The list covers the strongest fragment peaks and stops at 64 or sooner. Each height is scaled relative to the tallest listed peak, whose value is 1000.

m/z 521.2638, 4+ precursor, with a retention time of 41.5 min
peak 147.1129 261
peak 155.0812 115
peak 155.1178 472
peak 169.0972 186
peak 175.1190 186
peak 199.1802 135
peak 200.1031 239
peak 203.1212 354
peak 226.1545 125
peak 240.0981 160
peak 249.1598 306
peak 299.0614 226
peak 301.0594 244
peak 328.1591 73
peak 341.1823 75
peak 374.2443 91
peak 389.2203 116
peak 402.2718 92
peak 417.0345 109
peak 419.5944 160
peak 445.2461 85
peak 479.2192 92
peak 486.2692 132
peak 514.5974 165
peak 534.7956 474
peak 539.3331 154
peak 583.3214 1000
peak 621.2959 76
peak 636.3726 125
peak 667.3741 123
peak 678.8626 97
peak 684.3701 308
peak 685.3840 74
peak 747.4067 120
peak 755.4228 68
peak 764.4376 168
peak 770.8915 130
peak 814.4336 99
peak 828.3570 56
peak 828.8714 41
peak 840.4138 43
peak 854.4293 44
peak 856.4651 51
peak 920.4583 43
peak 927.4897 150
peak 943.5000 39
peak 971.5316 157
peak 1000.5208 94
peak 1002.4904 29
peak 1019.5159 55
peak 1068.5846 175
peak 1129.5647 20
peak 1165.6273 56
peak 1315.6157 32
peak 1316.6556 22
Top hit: AGAQVDPKDAEGSTCLHLAAK, probability 99%
Mods: none
Calculated monoisotopic mass: 2081.0212 Da
Precursor error: +2.4 ppm
Cleavages seen: 12 of 20
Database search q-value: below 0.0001
Source protein: Histone-lysine N-methyltransferase EHMT1 (Ehmt1, Q5DW34)
Species: Mus musculus
Neutral mass: 2081.026 Da
Order not shown by the fragments: A1-A3, V5-D6, P7-K8, D9-A10, C15-L16, L18-A20
Fragment ions:
peak 147.1129 261 y(1)
peak 155.0812 115 ?
peak 155.1178 472 ?
peak 169.0972 186 ?
peak 175.1190 186 ?
peak 199.1802 135 ?
peak 200.1031 239 b(3)
peak 203.1212 354 ?
peak 226.1545 125 ?
peak 240.0981 160 ?
peak 249.1598 306 ?
peak 299.0614 226 ?
peak 301.0594 244 ?
peak 328.1591 73 b(4)
peak 341.1823 75 ?
peak 374.2443 91 ?
peak 389.2203 116 ?
peak 402.2718 92 y(4)
peak 417.0345 109 ?
peak 419.5944 160 ?
peak 445.2461 85 ?
peak 479.2192 92 ?
peak 486.2692 132 ?
peak 514.5974 165 ?
peak 534.7956 474 ?
peak 539.3331 154 y(5)
peak 583.3214 1000 ?
peak 621.2959 76 b(7)-H2O
peak 636.3726 125 ?
peak 667.3741 123 ?
peak 678.8626 97 ?
peak 684.3701 308 ?
peak 685.3840 74 ?
peak 747.4067 120 ?
peak 755.4228 68 y(7)
peak 764.4376 168 ?
peak 770.8915 130 y(15)²⁺
peak 814.4336 99 ?
peak 828.3570 56 ?
peak 828.8714 41 ?
peak 840.4138 43 ?
peak 854.4293 44 ?
peak 856.4651 51 y(8)
peak 920.4583 43 ?
peak 927.4897 150 ?
peak 943.5000 39 y(9)
peak 971.5316 157 ?
peak 1000.5208 94 y(10)
peak 1002.4904 29 ?
peak 1019.5159 55 ?
peak 1068.5846 175 ?
peak 1129.5647 20 y(11)
peak 1165.6273 56 ?
peak 1315.6157 32 y(13)
peak 1316.6556 22 ?

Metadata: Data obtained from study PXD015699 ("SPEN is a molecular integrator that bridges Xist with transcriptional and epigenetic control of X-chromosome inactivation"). Organism: Mus musculus. Sample details: material: nuclear extract; extract: GFP-trap immunoprecipitate. Proteins were proteolysed with trypsin. Which instrument and fragmentation? Q Exactive HF-X and HCD.